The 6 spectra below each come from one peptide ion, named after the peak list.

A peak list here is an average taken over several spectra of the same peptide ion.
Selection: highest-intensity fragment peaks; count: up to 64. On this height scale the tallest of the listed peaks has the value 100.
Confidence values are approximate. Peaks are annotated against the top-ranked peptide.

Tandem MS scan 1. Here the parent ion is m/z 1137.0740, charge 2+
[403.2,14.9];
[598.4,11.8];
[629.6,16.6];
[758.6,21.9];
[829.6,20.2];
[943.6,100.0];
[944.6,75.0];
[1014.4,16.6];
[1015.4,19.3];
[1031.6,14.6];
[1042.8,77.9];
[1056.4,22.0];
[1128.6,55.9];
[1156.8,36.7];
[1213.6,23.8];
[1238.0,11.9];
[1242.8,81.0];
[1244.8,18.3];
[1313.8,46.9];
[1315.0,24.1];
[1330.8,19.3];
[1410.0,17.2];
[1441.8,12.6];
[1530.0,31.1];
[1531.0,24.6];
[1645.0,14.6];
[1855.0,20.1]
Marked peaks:
- 403.2: y3 +DLR
- 629.6: y5 +LL
- 758.6: y6 +E
- 829.6: y7 +A
- 943.6: y8 +N
- 1042.8: y9 +V
- 1242.8: y11 +SL
- 1313.8: y12 +A
- 1441.8: y13 +Q
- 1031.6: b9
- 1330.8: b12 +SLV
- 1645.0: b15 +NAE
- 1014.4: b9-NH3
- 1213.6: b11-H2O
- 944.6: y8+i
- 1315.0: y12+i
ID: WDQSDLSQASLVNAELLDLR
Certainty: 90%

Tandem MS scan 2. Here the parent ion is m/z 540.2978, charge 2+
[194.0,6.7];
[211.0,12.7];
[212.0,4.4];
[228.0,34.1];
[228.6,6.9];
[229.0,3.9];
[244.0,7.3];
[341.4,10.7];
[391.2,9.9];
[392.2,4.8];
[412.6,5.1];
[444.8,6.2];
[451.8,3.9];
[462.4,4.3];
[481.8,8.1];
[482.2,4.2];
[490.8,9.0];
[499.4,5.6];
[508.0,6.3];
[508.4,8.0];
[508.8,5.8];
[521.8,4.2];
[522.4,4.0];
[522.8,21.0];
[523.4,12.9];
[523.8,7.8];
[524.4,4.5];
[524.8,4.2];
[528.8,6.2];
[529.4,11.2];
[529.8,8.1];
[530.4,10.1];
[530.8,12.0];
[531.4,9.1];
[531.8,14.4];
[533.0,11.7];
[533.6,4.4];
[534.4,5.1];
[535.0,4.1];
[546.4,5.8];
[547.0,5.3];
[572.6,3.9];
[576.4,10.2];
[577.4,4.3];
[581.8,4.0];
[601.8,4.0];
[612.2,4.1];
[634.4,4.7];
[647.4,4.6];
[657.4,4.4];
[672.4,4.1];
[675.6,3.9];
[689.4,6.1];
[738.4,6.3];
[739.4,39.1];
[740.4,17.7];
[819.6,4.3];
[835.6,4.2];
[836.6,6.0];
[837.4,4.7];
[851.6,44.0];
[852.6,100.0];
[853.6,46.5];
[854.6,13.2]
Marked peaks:
- 391.2: y3 +FPK
- 462.4: y4 +A
- 576.4: y5 +N
- 739.4: y6 +Y
- 852.6: y7 +L
- 490.8: y8(2+) +Q
- 228.0: b2 +VQ
- 341.4: b3 +L
- 689.4: b6 +YNA
- 836.6: b7 +F
- 211.0: b2-NH3
- 672.4: b6-NH3
- 577.4: y5+i
- 740.4: y6+i
- 853.6: y7+i
ID: VQLYNAFPK
Certainty: 99%

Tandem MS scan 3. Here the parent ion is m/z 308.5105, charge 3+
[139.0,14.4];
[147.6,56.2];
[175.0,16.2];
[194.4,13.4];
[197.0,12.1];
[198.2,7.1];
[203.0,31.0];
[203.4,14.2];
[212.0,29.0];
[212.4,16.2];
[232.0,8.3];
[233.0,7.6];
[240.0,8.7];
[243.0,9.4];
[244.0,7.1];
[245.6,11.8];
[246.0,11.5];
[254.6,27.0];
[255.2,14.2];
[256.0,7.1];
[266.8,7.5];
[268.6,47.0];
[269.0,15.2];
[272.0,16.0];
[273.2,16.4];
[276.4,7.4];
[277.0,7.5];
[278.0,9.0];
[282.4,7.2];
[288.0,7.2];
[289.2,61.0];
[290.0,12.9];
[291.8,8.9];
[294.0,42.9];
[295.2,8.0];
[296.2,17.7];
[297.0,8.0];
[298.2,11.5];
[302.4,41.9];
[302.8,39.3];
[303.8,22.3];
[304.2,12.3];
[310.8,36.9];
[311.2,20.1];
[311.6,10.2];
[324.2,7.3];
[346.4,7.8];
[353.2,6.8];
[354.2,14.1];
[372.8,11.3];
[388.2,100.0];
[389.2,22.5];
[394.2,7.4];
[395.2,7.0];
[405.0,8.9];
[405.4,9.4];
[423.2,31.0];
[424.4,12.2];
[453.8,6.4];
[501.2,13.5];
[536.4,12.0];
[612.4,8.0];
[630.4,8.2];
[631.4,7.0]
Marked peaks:
- 175.0: y1 +R
- 289.2: y2 +N
- 388.2: y3 +V
- 501.2: y4 +L
- 630.4: y5 +E
- 294.0: b2 +RH
- 147.6: b2(2+)
- 423.2: b3 +E
- 536.4: b4 +L
- 268.6: b4(2+)
- 302.4: precursor-H2O(3+)
- 389.2: y3+i
- 424.4: b3+i
ID: RHELVNR
Certainty: 95%

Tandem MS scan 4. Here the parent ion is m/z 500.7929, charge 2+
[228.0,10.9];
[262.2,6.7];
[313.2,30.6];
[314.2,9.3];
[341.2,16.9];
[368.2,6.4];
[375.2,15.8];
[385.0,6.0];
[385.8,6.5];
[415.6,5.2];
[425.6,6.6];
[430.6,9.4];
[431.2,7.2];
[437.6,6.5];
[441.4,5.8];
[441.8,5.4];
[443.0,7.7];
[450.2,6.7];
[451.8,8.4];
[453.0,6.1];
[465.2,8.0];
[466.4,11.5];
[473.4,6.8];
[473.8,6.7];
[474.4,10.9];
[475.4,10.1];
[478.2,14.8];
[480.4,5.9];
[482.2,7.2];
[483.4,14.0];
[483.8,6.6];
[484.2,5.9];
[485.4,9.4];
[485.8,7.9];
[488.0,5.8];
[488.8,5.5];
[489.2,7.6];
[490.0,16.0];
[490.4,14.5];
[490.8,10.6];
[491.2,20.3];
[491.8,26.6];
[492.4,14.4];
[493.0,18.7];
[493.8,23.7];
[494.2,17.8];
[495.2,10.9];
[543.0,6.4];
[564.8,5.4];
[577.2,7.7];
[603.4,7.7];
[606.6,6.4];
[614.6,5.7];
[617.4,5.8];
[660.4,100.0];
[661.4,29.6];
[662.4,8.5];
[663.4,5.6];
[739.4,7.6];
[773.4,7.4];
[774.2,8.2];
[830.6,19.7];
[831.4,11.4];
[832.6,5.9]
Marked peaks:
- 262.2: y2 +SR
- 375.2: y3 +L
- 474.4: y4 +V
- 603.4: y5 +E
- 660.4: y6 +G
- 773.4: y7 +I
- 830.6: y8 +G
- 228.0: b3 +VAG
- 341.2: b4 +I
- 739.4: b8
- 313.2: a4
- 491.8: precursor-H2O(2+)
- 661.4: y6+i
- 831.4: y8+i
ID: VAGIGEVLSR
Certainty: 99%

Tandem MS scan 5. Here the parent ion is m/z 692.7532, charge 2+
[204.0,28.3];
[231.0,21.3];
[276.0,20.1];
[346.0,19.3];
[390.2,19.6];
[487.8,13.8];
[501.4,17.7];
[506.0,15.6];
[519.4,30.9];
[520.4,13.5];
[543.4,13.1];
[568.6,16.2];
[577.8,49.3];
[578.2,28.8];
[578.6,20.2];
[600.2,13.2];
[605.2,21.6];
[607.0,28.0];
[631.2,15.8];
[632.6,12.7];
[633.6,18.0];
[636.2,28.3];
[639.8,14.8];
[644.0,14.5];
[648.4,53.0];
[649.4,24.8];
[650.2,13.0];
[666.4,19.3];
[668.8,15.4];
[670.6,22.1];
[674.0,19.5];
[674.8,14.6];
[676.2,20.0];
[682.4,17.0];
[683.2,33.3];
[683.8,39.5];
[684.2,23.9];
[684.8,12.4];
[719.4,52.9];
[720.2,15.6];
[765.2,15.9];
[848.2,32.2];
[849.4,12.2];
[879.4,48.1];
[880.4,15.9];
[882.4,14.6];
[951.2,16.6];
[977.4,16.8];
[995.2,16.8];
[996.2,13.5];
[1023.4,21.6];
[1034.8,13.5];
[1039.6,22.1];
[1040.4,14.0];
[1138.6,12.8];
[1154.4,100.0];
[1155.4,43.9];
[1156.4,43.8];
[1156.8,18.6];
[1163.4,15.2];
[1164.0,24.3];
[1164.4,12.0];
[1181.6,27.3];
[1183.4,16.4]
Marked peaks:
- 204.0: y2 +GK
- 390.2: y4 +GE
- 519.4: y5 +E
- 648.4: y6 +E
- 719.4: y7 +A
- 879.4: y8 +C(cam)
- 1039.6: y9 +C(cam)
- 1154.4: y10 +D
- 577.8: y10(2+)
- 231.0: b2 +TE
- 346.0: b3 +D
- 666.4: b5 +C(cam)C(cam)
- 995.2: b8 +AEE
- 1181.6: b10 +GE
- 501.4: y5-H2O
- 848.2: b7-H2O
- 977.4: b8-H2O
- 1163.4: b10-H2O
- 683.8: precursor-H2O(2+)
- 520.4: y5+i
- 649.4: y6+i
- 880.4: y8+i
- 996.2: b8+i
- 1040.4: y9+i
- 1155.4: y10+i
ID: TEDC(cam)C(cam)AEEGEGK
Certainty: 99%

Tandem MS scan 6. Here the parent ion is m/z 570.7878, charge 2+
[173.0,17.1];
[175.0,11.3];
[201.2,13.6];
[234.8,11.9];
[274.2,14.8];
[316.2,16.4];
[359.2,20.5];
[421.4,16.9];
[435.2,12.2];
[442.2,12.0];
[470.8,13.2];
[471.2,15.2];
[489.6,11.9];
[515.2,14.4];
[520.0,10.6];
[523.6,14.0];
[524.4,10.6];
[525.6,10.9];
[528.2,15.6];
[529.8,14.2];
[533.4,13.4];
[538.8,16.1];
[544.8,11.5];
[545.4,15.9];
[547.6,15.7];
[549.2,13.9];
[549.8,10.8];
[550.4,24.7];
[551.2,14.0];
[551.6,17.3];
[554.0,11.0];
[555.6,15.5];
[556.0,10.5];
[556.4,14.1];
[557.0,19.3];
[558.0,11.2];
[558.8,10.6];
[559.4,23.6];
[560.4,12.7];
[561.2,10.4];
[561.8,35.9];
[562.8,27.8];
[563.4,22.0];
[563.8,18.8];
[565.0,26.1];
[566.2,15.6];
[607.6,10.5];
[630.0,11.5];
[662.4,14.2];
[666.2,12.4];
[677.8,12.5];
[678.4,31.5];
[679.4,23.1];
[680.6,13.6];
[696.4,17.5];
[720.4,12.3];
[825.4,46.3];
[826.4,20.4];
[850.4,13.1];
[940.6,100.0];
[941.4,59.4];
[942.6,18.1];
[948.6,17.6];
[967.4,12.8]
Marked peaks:
- 175.0: y1 +R
- 274.2: y2 +V
- 421.4: y3 +F
- 550.4: y4 +E
- 678.4: y5 +Q
- 825.4: y6 +F
- 940.6: y7 +D
- 470.8: y7(2+)
- 201.2: b2 +SL
- 316.2: b3 +D
- 720.4: b6 +FQE
- 850.4: b7-NH3
- 948.6: b8-H2O
- 561.8: precursor-H2O(2+)
- 826.4: y6+i
- 941.4: y7+i
ID: SLDFQEFVR
Certainty: 99%

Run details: Material from Danio rerio was analysed. Method used for fragmentation: CID. Expect fragment mass errors of up to 0.5 m/z.